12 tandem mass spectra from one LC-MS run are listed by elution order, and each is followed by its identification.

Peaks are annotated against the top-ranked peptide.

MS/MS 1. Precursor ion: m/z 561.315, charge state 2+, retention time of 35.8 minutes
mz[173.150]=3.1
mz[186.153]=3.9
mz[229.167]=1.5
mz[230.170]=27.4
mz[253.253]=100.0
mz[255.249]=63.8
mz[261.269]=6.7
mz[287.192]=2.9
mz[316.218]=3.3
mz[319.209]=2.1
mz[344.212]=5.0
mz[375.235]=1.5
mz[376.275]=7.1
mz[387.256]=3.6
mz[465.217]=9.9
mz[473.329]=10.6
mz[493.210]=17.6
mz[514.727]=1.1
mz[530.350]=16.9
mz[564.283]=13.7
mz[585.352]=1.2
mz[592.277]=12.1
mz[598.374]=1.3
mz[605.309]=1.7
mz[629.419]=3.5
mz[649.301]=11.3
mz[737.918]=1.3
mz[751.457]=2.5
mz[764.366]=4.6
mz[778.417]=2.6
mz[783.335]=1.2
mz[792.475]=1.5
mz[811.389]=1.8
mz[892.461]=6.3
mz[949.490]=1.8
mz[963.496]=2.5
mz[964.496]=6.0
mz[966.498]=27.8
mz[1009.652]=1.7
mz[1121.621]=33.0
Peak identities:
y1	376.275
y2	473.329
y3	530.350
y4	629.419
y5	778.417
b1	287.192
b2	344.212
b3	493.210
b4	592.277
b5	649.301
a2	316.218
a3	465.217
a4	564.283
precursor	1121.621
cleaved tag	230.170
Best hit: [+229.1629]-GGC[+45.9877]VGPK[+229.1629]
Conf.: 0.90
Neutral mass: 1120.615 Da

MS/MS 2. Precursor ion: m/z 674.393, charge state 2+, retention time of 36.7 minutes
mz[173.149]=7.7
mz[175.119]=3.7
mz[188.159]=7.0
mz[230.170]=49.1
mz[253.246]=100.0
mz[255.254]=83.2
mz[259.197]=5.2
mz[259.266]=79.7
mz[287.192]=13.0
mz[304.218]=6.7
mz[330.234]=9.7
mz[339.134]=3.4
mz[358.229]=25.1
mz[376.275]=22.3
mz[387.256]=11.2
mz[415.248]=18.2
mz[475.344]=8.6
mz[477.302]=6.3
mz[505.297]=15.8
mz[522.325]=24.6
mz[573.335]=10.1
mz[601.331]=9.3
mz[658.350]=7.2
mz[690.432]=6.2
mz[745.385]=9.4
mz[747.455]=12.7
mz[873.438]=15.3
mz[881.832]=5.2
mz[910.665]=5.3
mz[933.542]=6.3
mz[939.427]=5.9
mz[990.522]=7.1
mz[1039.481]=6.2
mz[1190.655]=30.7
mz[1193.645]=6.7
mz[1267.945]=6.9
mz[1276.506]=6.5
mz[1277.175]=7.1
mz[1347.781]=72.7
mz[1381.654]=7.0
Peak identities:
y1	376.275
y2	475.344
y4	690.432
y5	747.455
y6	933.542
b1	287.192
b2	415.248
b3	601.331
b4	658.350
b5	745.385
b6	873.438
a1	259.197
a2	387.256
a3	573.335
precursor	1347.781
cleaved tag	230.170
Best hit: [TMT6plex]-GQWGSQVK[TMT6plex]
Conf.: 0.99
Protein: Exostosin GT47 domain-containing protein (KIW84_061130, A0A9D4W451)
Neutral mass: 1346.771 Da
Residues the ladder does not order: none

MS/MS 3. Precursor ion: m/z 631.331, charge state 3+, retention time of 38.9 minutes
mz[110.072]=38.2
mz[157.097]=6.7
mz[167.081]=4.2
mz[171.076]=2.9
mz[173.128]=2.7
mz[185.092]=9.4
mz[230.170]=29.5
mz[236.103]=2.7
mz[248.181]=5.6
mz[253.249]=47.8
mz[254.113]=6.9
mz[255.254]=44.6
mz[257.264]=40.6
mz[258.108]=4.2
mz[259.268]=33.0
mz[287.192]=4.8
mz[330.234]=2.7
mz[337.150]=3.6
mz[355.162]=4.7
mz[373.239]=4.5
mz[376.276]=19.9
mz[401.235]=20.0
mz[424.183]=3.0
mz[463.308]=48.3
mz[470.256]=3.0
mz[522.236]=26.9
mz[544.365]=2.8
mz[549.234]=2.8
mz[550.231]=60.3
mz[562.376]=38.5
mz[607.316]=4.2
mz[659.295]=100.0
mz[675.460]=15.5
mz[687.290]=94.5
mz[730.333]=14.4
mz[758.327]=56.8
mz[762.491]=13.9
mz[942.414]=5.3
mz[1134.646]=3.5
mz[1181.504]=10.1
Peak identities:
y1	376.276
y2	463.308
y3	562.376
y4	675.460
y5	762.491
y9	1134.646
b1	287.192
b2	401.235
b3	550.231
b4	687.290
b5	758.327
b7	942.414
y3-H2O	544.365
a2	373.239
a3	522.236
a4	659.295
a5	730.333
int. PS-CO	157.097
int. PS-H2O	167.081
int. PS	185.092
H immonium	110.072
cleaved tag	230.170
Best hit: [+229.1629]-GNC[+45.9877]HAPSSTSIVSK[+229.1629]
Conf.: 0.90
Protein: Beta-galactosidase (KIW84_071897, A0A9D4VLY0)
Neutral mass: 1890.971 Da

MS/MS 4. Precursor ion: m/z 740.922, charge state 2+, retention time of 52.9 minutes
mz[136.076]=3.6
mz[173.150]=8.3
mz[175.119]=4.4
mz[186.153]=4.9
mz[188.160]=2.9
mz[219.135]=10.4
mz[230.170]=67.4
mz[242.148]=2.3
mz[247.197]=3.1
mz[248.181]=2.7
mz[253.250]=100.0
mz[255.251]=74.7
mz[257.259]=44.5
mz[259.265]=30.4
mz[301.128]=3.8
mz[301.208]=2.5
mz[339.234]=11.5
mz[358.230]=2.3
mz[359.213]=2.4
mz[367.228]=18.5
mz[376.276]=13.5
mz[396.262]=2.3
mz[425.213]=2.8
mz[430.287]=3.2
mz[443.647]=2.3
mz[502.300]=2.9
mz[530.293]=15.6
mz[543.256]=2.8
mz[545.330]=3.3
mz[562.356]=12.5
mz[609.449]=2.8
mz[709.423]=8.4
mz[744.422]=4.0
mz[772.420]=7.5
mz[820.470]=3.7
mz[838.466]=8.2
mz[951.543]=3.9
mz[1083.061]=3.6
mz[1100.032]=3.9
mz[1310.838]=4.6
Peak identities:
y1	376.276
y2	562.356
y3	709.423
y4	838.466
y5	951.543
b1	367.228
b2	530.293
b4	772.420
y2-NH3	545.330
a1	339.234
a2	502.300
a4	744.422
Y immonium	136.076
cleaved tag	230.170
Best hit: [TMT6plex]-HYIEFWK[TMT6plex]
Conf.: 0.99
Neutral mass: 1479.829 Da
Residues the ladder does not order: none

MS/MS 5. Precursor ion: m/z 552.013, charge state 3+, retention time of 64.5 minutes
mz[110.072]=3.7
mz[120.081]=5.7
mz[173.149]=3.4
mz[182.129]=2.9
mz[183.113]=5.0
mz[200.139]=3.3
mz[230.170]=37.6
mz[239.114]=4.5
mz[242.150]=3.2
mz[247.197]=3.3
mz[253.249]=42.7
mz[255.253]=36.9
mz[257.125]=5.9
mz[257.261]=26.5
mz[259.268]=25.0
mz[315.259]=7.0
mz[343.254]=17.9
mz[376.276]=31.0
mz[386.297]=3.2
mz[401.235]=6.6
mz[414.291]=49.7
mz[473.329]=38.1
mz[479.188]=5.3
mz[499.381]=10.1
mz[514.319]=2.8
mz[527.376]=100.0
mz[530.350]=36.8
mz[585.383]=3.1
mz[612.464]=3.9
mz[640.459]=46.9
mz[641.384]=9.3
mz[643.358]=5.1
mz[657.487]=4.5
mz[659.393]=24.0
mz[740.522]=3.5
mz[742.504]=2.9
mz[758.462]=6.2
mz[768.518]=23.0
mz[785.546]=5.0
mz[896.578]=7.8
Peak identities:
y1	376.276
y2	473.329
y3	530.350
y4	659.393
y5	758.462
b1	343.254
b2	414.291
b3	527.376
b4	640.459
b5	768.518
b6	896.578
y4-H2O	641.384
a1	315.259
a2	386.297
a3	499.381
a4	612.464
a5	740.522
int. LQ	242.150
int. QQ	257.125
cleaved tag	230.170
Best hit: [TMT6plex]-IALLQQVEGPK[TMT6plex]
Conf.: 0.90
Protein: Plant UBX domain-containing protein 10 (KIW84_061458, A0A9D4W2J0)
Neutral mass: 1653.017 Da
Residues the ladder does not order: none

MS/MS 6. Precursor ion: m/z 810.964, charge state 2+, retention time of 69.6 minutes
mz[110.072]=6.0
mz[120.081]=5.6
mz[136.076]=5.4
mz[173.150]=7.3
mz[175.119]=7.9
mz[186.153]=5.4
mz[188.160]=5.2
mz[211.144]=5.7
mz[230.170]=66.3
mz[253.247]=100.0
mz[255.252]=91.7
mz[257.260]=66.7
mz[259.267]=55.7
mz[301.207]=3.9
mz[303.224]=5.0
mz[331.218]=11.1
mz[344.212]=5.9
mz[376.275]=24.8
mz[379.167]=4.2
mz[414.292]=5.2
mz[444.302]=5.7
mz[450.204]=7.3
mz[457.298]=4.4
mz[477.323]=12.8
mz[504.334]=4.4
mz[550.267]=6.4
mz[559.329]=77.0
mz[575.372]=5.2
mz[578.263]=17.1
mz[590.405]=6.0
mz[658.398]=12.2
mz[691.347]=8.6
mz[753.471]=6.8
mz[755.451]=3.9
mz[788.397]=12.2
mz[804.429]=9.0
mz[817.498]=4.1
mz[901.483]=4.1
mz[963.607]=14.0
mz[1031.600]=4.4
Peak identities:
y1	376.275
y3	504.334
y4	575.372
y6	817.498
b1	379.167
b2	450.204
b3	578.263
b4	691.347
b5	804.429
a3	550.267
cleaved tag	230.170
Best hit: [+229.1629]-C[+45.9877]AQILLEAGAK[+229.1629]
Conf.: 0.90
Protein: STI1/HOP DP domain-containing protein (KIW84_056463, A0A9D4X3A9)
Neutral mass: 1619.913 Da
Another precursor seems to contribute: [TMT6plex]-TLDVPIYITK[TMT6plex] (2+, m/z 811.00): b2 444.302, y2 477.323, b3 559.329, y3 590.405, b4 658.398, y4 753.471, b5 755.451, y6 963.607, b7 1031.600

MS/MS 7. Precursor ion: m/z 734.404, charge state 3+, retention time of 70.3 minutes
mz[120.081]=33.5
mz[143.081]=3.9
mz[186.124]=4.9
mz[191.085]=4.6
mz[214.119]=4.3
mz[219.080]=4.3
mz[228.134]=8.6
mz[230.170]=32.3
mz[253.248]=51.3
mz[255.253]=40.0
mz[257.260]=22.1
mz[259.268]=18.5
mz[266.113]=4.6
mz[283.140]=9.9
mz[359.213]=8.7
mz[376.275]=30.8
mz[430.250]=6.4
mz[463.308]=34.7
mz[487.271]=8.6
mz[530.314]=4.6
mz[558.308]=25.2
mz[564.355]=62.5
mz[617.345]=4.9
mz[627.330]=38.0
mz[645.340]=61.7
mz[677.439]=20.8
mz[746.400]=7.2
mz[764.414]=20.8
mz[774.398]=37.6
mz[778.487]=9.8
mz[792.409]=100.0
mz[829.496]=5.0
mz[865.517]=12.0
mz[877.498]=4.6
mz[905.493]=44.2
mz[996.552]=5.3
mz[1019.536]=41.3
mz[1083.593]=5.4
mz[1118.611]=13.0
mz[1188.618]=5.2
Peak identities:
y1	376.275
y2	463.308
y3	564.355
y4	677.439
y5	778.487
y6	865.517
y7	996.552
y8	1083.593
b1	359.213
b2	430.250
b3	487.271
b4	558.308
b5	645.340
b6	792.409
b7	905.493
b8	1019.536
b9	1118.611
b5-H2O	627.330
b6-H2O	774.398
b10-NH3	1188.618
a4	530.314
a5	617.345
a6	764.414
a7	877.498
int. NV-CO	186.124
int. SM-CO	191.085
int. NV	214.119
int. SM	219.080
int. IN	228.134
F immonium	120.081
cleaved tag	230.170
Best hit: [TMT6plex]-EAGASFINVSMSTITSK[TMT6plex]
Conf.: 0.99
Neutral mass: 2200.190 Da
Residues the ladder does not order: none

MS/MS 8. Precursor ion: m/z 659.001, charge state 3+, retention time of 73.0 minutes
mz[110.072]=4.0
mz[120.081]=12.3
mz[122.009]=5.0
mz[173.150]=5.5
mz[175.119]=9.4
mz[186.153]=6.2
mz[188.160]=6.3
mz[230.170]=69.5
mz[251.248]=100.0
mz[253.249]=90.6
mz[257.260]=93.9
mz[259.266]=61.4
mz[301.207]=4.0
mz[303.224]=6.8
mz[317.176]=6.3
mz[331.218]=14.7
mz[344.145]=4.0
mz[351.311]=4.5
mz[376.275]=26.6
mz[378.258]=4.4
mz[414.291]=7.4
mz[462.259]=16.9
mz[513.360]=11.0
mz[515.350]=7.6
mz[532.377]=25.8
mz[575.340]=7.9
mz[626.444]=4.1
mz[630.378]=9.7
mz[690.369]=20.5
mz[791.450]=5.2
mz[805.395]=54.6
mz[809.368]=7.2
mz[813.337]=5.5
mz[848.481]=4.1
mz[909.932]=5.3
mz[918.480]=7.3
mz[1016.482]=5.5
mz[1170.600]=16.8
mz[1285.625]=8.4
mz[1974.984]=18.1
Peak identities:
y1	376.275
y2	532.377
y7	1170.600
y8	1285.625
b1	331.218
b2	462.259
b3	575.340
b4	690.369
b5	805.395
b6	918.480
y2-NH3	515.350
y3-NH3	630.378
a1	303.224
precursor	1974.984
int. LDD	344.145
F immonium	120.081
cleaved tag	230.170
Best hit: [+229.1629]-TMLDDLC[+45.9877]NFDRK[+229.1629]
Conf.: 0.90
Neutral mass: 1973.981 Da

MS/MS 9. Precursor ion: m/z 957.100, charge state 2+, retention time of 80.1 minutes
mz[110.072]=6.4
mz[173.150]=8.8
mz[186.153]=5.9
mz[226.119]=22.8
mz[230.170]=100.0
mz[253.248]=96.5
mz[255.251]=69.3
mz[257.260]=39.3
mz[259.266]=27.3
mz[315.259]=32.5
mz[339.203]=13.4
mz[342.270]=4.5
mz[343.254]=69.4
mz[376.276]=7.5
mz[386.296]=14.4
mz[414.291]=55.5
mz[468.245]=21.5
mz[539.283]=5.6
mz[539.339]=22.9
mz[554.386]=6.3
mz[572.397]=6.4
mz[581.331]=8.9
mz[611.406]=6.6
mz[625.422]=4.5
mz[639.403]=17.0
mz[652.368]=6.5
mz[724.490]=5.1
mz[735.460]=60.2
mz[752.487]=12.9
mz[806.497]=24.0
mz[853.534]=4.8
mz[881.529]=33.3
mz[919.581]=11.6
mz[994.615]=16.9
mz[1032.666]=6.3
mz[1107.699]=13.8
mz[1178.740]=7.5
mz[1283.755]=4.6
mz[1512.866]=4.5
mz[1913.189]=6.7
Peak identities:
y2	539.339
y4	735.460
y5	806.497
y6	919.581
y7	1032.666
b1	343.254
b2	414.291
b4	639.403
b5	752.487
b6	881.529
b7	994.615
b8	1107.699
b9	1178.740
a1	315.259
a2	386.296
a4	611.406
a5	724.490
a6	853.534
precursor	1913.189
int. PQ	226.119
int. PQL	339.203
int. PQLE	468.245
int. PVK[TMT6plex]	554.386
int. PQLEI	581.331
int. APVK[TMT6plex]	625.422
cleaved tag	230.170
Best hit: [TMT6plex]-LAPQLEILAPVK[TMT6plex]Y
Conf.: 0.99
Neutral mass: 1912.185 Da
Residues the ladder does not order: P3-Q4, P10-V11, K12-Y13

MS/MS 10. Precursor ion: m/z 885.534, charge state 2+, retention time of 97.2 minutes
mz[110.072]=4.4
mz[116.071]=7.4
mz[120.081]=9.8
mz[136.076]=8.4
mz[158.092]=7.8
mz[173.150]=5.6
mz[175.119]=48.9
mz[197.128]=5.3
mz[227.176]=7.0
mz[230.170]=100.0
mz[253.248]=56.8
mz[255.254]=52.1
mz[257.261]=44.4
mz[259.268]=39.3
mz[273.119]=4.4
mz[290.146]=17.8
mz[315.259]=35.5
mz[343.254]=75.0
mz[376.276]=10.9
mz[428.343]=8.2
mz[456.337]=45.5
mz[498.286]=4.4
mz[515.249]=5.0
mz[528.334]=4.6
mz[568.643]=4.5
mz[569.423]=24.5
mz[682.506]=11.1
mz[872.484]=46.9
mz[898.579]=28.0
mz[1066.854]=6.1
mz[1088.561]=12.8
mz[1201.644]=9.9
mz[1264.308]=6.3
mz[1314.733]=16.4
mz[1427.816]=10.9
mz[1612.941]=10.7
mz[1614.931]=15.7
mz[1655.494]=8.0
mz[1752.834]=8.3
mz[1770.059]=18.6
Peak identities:
y1	175.119
y2	290.146
y8	872.484
y10	1088.561
y11	1201.644
y12	1314.733
y13	1427.816
b1	343.254
b2	456.337
b3	569.423
b4	682.506
b6	898.579
y1-NH3	158.092
y2-NH3	273.119
y4-NH3	515.249
a1	315.259
a2	428.343
precursor	1770.059
int. IL	227.176
cleaved tag	230.170
Best hit: [TMT6plex]-LILLTDVAGILEDR
Conf.: 0.99
Protein: acetylglutamate kinase (KIW84_050929, A0A9D5AD54)
Neutral mass: 1769.053 Da
Residues the ladder does not order: T5-D6, V7-E12

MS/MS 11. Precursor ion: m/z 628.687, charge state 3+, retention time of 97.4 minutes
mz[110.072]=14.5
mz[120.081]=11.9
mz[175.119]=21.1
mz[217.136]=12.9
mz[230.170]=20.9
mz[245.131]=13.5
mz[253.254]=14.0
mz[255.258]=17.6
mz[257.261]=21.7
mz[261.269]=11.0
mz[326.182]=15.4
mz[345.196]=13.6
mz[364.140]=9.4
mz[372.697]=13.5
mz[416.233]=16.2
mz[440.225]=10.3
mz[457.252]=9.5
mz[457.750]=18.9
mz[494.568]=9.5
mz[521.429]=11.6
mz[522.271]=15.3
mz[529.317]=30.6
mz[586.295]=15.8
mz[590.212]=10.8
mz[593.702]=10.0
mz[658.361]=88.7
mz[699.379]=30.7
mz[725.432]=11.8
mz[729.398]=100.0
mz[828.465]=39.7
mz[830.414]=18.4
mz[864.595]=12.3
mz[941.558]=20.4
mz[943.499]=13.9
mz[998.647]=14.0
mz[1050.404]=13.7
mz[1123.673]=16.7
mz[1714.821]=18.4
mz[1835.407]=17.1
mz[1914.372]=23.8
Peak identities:
y1	175.119
y4	457.252
y5	586.295
y6	699.379
y7	830.414
y8	943.499
b1	345.196
b2	416.233
b3	529.317
b4	658.361
b5	729.398
b6	828.465
b7	941.558
y3-NH3	326.182
y4-NH3	440.225
int. LM-CO	217.136
int. LM	245.131
cleaved tag	230.170
Best hit: [TMT6plex]-DAIEAVLLMIENPAR
Conf.: 0.99
Protein: UDP-glucuronate decarboxylase (KIW84_074518, A0A9D4VSL6)
Neutral mass: 1883.039 Da
Residues the ladder does not order: N12-A14

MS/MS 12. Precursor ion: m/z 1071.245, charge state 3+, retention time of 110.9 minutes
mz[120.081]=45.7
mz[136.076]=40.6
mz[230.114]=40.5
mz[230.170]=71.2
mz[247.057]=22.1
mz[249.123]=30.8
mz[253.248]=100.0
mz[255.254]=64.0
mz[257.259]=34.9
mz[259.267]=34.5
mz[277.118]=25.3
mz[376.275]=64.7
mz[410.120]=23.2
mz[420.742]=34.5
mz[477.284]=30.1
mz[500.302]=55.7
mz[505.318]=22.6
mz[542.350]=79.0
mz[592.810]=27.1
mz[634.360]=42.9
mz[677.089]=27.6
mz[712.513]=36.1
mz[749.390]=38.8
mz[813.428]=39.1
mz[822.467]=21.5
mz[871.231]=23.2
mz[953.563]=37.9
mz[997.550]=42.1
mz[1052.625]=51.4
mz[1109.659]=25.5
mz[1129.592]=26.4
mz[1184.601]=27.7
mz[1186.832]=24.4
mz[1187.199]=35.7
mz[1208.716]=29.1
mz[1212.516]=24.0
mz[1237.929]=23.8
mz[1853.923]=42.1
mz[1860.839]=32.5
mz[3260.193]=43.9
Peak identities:
y1	376.275
y2	505.318
y3	634.360
y4	749.390
b3	542.350
b7	953.563
b8	1052.625
b9	1109.659
b10	1208.716
b6-H2O	822.467
int. SAA	230.114
F immonium	120.081
cleaved tag	230.170
Best hit: [TMT6plex]-ALQPNSLVGVFETFLSSAATTVDEEK[TMT6plex]
Conf.: 0.90
Protein: Nuclear cap-binding protein subunit 1 (KIW84_033140, A0A9D4XXQ7)
Neutral mass: 3210.713 Da
Residues the ladder does not order: A1-Q3, P4-L7, F11-V22

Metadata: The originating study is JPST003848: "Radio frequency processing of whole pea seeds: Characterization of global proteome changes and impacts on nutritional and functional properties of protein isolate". The sample analysed here came from Lathyrus oleraceus subsp. oleraceus. Sample conditions: material: seed protein isolate. Peptides were produced with trypsin as the protease. Acquisition instrument: Q Exactive.